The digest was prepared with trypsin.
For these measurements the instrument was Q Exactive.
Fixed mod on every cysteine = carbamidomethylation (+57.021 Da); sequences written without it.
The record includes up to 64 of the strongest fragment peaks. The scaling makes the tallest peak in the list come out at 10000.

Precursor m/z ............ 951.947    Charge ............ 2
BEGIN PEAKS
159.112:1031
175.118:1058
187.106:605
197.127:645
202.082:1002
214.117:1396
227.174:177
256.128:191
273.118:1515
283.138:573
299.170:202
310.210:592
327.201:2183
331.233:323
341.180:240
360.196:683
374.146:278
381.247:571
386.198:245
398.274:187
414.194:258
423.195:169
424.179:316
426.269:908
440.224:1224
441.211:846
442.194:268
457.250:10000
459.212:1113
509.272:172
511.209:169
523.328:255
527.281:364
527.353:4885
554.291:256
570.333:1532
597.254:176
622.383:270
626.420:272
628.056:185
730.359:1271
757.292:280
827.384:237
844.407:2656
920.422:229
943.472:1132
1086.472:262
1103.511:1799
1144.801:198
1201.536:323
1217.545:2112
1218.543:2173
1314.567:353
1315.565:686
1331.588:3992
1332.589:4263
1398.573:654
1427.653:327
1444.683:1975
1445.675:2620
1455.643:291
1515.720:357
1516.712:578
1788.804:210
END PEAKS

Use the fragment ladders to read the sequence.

The precursor has m/z 951.947 and charge 2+, which gives a neutral mass of 1901.879 Da.

Start at 19.018 (water plus a proton) and follow the y series from the C-terminus:
y1 175.118: +156.100 = R
y3 360.196: +185.078 = possibly A + N, or G + Q
y4 457.250: +97.054 = P
y5 570.333: +113.083 = L/I
y6 730.359: +160.026 = C(+57.02)
y7 844.407: +114.048 = N
y8 943.472: +99.065 = V
y9 1103.511: +160.039 = C(+57.02)
y10 1217.545: +114.034 = N
y11 1331.588: +114.043 = N
y12 1444.683: +113.095 = L/I
y13 1515.720: +71.037 = A
Whole peptide (MH+) minus the last y ion: 387.17 = a stretch of undetermined residues

Stepping through the b ions from the N-terminus, beginning from a proton (1.007):
b? 187.106: +186.099 = possibly W, or S + V
b? 459.212: +272.106 = a stretch of undetermined residues

Given the precursor mass, the b ion at 187.106 and the y ion at 1515.720 break bonds that are 201.07 apart: possibly N + S

What the steps support is <186.099><201.07>ALNNCVNCLP<185.078>R; they leave the rest open. Each L may be isoleucine.

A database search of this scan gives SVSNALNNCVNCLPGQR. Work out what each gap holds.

186.099 Da is SV, whose residues add up to 186.100.
201.07 Da is SN, whose residues add up to 201.075.
185.078 Da is GQ, whose residues add up to 185.080.
Calculated mass 1901.884 Da; observed 1901.879 Da.

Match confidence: confident, 99%
Annotated peaks: {"159.11": "a2", "175.12": "y1", "187.11": "b2", "202.08": "int SN", "214.12": "int VN", "256.13": "b3-H2O", "273.12": "int SNA", "283.14": "int PGQ", "299.17": "int NAL", "360.20": "y3", "374.15": "int NCV", "440.22": "y4-NH3", "441.21": "b5-H2O", "442.19": "b5-NH3", "457.25": "y4", "459.21": "b5", "554.29": "b6-H2O", "570.33": "y5", "730.36": "y6", "827.38": "y7-NH3", "844.41": "y7", "943.47": "y8", "1086.47": "y9-NH3", "1103.51": "y9", "1217.55": "y10", "1218.54": "y10 iso1", "1314.57": "y11-NH3", "1315.57": "b12-H2O", "1331.59": "y11", "1332.59": "y11 iso1", "1427.65": "y12-NH3", "1444.68": "y12", "1445.68": "y12 iso1", "1515.72": "y13", "1516.71": "y13 iso1"}